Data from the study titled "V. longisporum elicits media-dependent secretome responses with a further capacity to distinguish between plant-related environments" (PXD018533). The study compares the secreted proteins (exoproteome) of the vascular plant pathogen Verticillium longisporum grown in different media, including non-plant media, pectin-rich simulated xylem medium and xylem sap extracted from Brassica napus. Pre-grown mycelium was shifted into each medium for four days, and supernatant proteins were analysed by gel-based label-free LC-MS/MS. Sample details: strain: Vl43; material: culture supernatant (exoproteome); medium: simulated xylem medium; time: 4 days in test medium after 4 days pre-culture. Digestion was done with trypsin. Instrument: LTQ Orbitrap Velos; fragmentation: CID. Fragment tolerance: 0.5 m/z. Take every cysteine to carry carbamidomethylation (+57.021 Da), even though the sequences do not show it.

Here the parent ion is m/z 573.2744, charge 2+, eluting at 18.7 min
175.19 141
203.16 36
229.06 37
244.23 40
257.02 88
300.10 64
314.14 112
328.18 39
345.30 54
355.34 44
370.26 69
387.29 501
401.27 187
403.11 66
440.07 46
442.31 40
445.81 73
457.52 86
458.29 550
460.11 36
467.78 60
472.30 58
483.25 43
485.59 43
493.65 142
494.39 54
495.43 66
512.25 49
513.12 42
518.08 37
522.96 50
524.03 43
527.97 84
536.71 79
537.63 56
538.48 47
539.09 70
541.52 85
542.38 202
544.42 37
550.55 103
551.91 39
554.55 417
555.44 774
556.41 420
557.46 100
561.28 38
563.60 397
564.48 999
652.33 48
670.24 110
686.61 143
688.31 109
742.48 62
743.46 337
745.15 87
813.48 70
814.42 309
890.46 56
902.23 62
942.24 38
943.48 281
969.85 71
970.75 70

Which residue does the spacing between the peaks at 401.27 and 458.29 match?
For a gap of 57.02, the match is glycine (G), with residue mass 57.02.

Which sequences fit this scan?
1) TTEAGDLGPER: confident

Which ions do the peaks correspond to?
y1+ or a2+ at 175.19 | b2+ at 203.16 | b3-H2O+ at 314.14 | y3+ at 401.27 | b5-H2O+ at 442.31 | y4+ at 458.29 | y9++ at 472.30 | prec-H2O++ at 564.48 | b7+ at 688.31 | y7+ at 743.46 | y8+ at 814.42 | y9+ at 943.48

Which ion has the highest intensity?
It is prec-H2O++ at m/z 564.48: the whole peptide after loss of water.